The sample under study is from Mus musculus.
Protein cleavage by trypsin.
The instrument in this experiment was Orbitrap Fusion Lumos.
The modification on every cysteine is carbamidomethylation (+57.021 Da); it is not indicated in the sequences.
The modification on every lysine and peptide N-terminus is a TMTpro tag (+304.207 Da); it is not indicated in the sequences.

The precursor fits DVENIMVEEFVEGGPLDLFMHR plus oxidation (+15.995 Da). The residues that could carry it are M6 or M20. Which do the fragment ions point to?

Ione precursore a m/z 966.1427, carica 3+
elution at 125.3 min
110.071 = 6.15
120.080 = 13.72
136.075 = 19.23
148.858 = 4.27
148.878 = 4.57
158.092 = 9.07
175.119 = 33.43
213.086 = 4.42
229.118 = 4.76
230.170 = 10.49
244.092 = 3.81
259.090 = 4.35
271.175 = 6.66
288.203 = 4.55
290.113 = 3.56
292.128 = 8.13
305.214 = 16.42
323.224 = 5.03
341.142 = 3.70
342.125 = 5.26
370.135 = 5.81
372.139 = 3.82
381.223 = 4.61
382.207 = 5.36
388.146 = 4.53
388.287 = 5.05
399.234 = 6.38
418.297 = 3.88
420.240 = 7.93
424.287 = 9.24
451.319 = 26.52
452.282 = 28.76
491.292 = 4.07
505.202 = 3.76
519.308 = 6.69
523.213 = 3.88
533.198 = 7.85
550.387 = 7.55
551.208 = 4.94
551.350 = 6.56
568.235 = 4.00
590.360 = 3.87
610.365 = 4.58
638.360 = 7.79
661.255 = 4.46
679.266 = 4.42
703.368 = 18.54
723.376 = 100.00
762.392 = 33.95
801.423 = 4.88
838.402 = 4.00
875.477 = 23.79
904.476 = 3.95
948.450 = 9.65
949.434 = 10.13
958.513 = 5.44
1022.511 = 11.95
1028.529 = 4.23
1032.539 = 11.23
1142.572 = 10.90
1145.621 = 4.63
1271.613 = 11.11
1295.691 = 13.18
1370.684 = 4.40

site: M6 | peptide: DVENIM(+15.99)VEEFVEGGPLDLFMHR. When tested against y5 at 703.368, b6 at 1022.511 and y11 at 1271.613, the placement at M6 holds and the placement at M20 does not.

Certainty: 99%
Marked peaks: H immonium = 110.071, F immonium = 120.080, y1-NH3 = 158.092, y1 = 175.119, int. EGG = 244.092, whole tag = 305.214, int. EGGP = 341.142, b1 = 420.240, b2 = 519.308, y5 = 703.368, b4 = 762.392, b5 = 875.477, b6-CH4SO = 958.513, b6 = 1022.511, y8 = 1028.529, y10 = 1142.572, y11 = 1271.613, y12 = 1370.684